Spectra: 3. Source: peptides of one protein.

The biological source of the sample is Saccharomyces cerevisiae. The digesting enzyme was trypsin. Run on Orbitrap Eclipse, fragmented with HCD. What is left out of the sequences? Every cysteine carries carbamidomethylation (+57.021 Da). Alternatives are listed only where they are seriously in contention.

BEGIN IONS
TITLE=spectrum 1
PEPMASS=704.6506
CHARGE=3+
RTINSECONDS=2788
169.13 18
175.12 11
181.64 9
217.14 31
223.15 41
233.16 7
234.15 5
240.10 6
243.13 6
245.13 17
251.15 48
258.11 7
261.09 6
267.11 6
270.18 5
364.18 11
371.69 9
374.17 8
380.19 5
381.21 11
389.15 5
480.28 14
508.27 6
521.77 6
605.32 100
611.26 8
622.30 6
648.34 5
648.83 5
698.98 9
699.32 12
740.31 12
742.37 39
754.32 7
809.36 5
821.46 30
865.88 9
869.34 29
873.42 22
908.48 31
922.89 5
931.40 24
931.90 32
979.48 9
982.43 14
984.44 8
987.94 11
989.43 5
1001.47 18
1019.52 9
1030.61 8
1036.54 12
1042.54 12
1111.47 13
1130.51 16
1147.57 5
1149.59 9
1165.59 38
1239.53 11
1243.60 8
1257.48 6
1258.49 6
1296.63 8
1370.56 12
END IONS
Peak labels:
- 175.12: y1 +R
- 508.27: y3 +WF
- 605.32: y4 +P
- 742.37: y5 +H
- 371.69: y5++
- 873.42: y6 +M
- 1001.47: y7 +Q
- 1130.51: y8 +E
- 1243.60: y9 +L
- 622.30: y9++
- 865.88: y13++
- 931.40: y14++ +M
- 987.94: y15++ +L
- 251.15: b2 +HL
- 611.26: b5 +MND
- 740.31: b6 +E
- 869.34: b7 +E
- 982.43: b8 +L
- 1111.47: b9 +E
- 1239.53: b10 +Q
- 1370.56: b11 +M
- 754.32: b12++ +H
- 984.44: y7-NH3
- 922.89: y14-NH3++
- 364.18: b3-H2O
- 223.15: a2
- 698.98: precursor-NH3+++
- 240.10: int. EQ-H2O
- 243.13: int. EL
- 258.11: int. EQ
- 389.15: int. EQM
- 699.32: precursor-NH3+++ iso1
- 931.90: y14++ iso1
Best hit: HLMNDEELEQMHPWFR
Chance of being right: 0.99
Probably mixed in: IMEQSPMIVFSK/2 at m/z 705.36, with y2 234.15, b2 245.13, b3 374.17, y3 381.21, y4 480.28, y7 821.46, y8 908.48, y9 1036.54, y10 1165.59, y11 1296.63

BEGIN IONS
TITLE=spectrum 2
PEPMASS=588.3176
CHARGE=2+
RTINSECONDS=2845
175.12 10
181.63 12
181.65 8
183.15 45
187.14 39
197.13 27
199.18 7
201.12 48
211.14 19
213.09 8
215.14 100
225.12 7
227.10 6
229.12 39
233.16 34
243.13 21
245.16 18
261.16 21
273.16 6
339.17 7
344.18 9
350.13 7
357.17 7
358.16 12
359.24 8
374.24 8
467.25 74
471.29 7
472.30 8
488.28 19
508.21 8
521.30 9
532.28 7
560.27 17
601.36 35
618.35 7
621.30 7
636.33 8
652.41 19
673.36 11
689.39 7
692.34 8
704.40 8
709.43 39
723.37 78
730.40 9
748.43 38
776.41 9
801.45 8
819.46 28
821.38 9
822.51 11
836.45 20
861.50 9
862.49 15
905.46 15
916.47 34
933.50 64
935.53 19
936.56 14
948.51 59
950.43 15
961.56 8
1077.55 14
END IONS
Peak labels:
- 261.16: y2 +NK
- 374.24: y3 +I
- 521.30: y4 +F
- 636.33: y5 +D
- 723.37: y6 +S
- 836.45: y7 +I
- 933.50: y8 +P
- 467.25: y8++
- 243.13: b2 +EI
- 916.47: y8-NH3
- 225.12: b2-H2O
- 215.14: a2
- 350.13: int. SDF
- 560.27: int. PISDF
- 673.36: int. PISDFI
Best hit: EIPISDFINK
Chance of being right: 0.99
Probably mixed in: VEEAFLEALR/2 at m/z 588.82, with y1 175.12, b2 229.12, b3 358.16, y3 359.24, y4 488.28, y5 601.36, y6 748.43, y7 819.46, y8 948.51, y9 1077.55

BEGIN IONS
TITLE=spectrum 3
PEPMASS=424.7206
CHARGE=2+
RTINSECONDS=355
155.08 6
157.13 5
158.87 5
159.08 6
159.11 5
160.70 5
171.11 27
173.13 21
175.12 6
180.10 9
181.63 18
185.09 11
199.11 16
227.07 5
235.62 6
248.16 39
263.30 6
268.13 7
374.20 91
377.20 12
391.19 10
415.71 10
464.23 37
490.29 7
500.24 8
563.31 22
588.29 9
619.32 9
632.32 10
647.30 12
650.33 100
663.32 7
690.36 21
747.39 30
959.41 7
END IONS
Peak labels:
- 248.16: y2 +TK
- 377.20: y3 +E
- 464.23: y4 +S
- 563.31: y5 +V
- 650.33: y6 +S
- 747.39: y7 +P
- 374.20: y7++
- 199.11: b2 +TP
- 632.32: y6-H2O
- 268.13: b3-H2O
- 171.11: a2
- 185.09: int. PS
- 500.24: int. PSVSE
Best hit: TPSVSETK
Chance of being right: 0.99

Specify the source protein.
DNA topoisomerase 2 (TOP2, P06786).

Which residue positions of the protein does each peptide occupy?
EIPISDFINK (669-678), HLMNDEELEQMHPWFR (855-870), TPSVSETK (1250-1257).

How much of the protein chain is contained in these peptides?
The covered part amounts to 34 of 1428 residues (2%).